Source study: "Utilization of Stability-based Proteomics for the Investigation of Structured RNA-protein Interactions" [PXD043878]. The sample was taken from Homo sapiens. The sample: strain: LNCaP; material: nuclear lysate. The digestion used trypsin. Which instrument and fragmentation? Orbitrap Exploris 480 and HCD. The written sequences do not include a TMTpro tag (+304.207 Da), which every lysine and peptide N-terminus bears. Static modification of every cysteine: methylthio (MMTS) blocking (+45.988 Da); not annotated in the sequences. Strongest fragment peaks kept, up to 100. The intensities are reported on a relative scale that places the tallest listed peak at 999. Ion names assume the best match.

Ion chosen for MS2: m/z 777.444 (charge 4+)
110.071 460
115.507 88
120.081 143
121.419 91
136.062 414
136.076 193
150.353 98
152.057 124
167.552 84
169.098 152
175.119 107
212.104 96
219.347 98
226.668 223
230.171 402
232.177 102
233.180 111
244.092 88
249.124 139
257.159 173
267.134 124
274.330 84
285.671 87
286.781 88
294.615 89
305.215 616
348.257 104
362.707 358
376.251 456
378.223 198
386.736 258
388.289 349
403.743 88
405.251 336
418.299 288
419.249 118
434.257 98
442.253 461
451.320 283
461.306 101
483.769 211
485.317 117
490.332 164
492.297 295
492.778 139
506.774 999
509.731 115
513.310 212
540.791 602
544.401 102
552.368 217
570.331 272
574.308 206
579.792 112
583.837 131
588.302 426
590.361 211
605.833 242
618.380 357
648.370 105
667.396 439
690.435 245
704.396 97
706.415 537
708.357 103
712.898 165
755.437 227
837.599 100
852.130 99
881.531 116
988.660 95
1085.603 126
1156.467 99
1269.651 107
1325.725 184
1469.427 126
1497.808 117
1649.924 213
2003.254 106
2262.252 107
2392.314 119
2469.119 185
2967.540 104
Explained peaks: 451.320 is y1, 552.368 is y2, 881.531 is y5, 1325.725 is y9, 376.251 is b1, 513.310 is b2, 257.159 is b2++, 570.331 is b3, 285.671 is b3++, 362.707 is b5++, 419.249 is b6++, 483.769 is b7++, 540.791 is b9++, 605.833 is y8-H2O++, 348.257 is a1, 485.317 is a2, 212.104 is int GPG, 244.092 is int EGG, 110.071 is immonium H, 120.081 is immonium F, 305.215 is intact tag
Best match: AHGPGLEGGLVGKPAEFTIDTK (99%)
Modifications: only the fixed ones; Formula: C122[13C]21H231N29[15N]6O40; Share of listed intensity explained: 30%; Backbone bonds with an ion: 11 of 21; Neutral mass: 3105.747 Da; Residues the ladder does not order: P4-G5, L10-K13, P14-F17, T18-D20